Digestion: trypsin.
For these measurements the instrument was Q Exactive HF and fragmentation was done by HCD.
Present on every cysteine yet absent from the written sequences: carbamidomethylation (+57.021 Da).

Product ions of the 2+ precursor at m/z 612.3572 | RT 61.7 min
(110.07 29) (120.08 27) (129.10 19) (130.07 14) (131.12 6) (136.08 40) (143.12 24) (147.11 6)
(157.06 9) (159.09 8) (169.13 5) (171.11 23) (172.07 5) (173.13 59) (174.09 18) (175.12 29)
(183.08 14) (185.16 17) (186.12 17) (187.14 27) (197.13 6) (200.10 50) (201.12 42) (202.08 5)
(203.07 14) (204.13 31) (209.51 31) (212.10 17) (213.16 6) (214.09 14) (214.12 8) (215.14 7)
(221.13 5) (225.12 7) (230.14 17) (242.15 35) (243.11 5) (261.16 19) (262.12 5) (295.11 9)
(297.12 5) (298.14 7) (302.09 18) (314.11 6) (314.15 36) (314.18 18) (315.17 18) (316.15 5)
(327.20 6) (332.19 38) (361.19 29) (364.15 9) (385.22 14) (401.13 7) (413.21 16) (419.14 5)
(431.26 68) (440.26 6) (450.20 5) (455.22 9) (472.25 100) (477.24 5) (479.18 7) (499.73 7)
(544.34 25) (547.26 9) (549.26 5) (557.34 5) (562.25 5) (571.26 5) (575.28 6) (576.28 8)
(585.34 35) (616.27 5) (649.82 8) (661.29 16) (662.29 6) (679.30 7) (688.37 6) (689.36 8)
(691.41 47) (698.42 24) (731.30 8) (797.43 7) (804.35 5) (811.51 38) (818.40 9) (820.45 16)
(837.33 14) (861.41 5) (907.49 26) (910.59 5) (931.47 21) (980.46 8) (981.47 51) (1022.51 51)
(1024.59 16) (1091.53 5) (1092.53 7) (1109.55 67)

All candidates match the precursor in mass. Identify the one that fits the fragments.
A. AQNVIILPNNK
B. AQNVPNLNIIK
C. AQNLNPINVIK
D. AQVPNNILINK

Option A, AQNVIILPNNK. Compare the matched b and y ions: 8 for A, 5 for B, 3 for C and 3 for D.

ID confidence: 0.99
Annotated peaks:
ion	m/z
y1-H2O	129.10
y1	147.11
b2-NH3	183.08
b2	200.10
y2	261.16
b3-NH3	297.12
b3	314.15
a4	385.22
b4	413.21
y4-NH3	455.22
y4	472.25
y5	585.34
y6	698.42
Probable second peptide in the scan: ISDSEFIVQGK/2 at m/z 611.82, with b2 201.12, y2 204.13, y3 332.19, y4 431.26, y5 544.34, b6 679.30, y6 691.41, y8 907.49, y9 1022.51, y10 1109.55